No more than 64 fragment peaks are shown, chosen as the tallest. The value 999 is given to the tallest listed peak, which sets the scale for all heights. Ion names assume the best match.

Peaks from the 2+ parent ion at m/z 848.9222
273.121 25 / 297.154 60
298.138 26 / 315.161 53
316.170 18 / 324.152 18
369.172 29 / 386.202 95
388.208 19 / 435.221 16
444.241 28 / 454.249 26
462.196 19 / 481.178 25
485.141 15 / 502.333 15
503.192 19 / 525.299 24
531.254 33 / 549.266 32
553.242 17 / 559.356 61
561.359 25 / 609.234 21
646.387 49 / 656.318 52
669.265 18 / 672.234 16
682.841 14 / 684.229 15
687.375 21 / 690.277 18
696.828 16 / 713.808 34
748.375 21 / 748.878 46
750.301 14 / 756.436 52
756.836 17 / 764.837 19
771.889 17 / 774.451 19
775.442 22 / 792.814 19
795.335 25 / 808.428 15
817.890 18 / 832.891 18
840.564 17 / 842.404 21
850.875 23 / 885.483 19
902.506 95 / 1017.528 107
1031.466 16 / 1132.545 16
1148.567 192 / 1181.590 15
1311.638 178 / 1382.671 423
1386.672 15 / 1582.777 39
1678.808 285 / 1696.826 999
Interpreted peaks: y4+ 502.33 | y5+ 559.36 | y6+ 646.39 | y7+ 774.45 | y8+ 902.51 | y9+ 1017.53 | y10+ 1148.57 | y11+ 1311.64 | y11++ 656.32 | y12+ 1382.67 | y13++ 748.38 | y14+ 1582.78 | b3+ 315.16 | b4+ 386.20 | b5+ 549.27 | b7+ 795.34 | y7-H2O+ 756.44 | y8-NH3+ 885.48 | y12-H2O++ 682.84 | b3-H2O+ 297.15 | b3-NH3+ 298.14 | b4-NH3+ 369.17 | b5-H2O+ 531.25 | precursor+ 1696.83 | int(QSG) 273.12 | int(SIAY) 435.22 | int(AYMD) 481.18 | int(MDQQ) 503.19
Suggested sequence: NSIAYMDQQSGNLKK
Reliability: 0.99
Mods: none
Error: +2.8 ppm
Intensity explained: 74%
Cleavages seen: 11 of 14
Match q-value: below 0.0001
Measured neutral mass: 1695.830 Da
Order taken from the database: N12-K15

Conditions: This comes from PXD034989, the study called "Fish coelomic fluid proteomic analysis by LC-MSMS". Protease used: trypsin. Which instrument? timsTOF Pro.